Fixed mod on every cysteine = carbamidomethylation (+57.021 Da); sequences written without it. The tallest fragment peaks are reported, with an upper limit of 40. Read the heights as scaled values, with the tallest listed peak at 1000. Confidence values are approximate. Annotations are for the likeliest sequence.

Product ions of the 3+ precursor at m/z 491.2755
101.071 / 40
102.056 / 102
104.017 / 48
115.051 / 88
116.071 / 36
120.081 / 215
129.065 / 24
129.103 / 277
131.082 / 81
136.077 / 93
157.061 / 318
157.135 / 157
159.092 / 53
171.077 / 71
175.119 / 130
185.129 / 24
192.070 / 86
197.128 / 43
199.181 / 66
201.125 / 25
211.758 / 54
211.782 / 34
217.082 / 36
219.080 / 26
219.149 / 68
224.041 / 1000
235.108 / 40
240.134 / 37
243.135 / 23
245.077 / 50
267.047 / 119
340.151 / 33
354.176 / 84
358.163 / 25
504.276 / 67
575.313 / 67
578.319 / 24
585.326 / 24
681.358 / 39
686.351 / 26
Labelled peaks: no assignments
Peptide candidates: no reliable match

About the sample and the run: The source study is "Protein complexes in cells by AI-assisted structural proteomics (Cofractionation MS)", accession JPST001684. The sample was sourced from Bacillus subtilis subsp. subtilis str. 168. Sample details: strain: 168. Proteins were proteolysed with trypsin. Note that the instrument was Q Exactive.